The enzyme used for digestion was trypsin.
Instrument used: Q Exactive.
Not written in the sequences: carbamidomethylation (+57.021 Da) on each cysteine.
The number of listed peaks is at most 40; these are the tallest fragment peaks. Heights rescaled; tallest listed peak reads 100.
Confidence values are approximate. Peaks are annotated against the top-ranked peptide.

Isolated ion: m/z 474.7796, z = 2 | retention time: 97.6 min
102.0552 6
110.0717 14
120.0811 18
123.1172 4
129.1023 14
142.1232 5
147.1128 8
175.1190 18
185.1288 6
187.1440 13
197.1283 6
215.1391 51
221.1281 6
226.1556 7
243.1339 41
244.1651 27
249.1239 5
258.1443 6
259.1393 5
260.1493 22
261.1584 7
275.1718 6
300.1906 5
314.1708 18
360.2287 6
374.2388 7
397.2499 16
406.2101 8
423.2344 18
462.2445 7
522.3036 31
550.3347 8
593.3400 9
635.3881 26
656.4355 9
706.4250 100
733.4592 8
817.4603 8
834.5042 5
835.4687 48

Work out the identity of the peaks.
102.0552 imm. E
120.0811 imm. F
175.1190 y1+
185.1288 int. AL
215.1391 a2+
221.1281 int. FT-CO
243.1339 b2+
249.1239 int. FT
259.1393 y2-NH3+
314.1708 b3+
360.2287 int. LVF
406.2101 y3-NH3+
423.2344 y3+
522.3036 y4+
635.3881 y5+
706.4250 y6+
817.4603 y7-H2O+
835.4687 y7+

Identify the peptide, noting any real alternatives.
1. IEALVFTR (very high)

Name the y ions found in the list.
y1, y3, y4, y5, y6 and y7.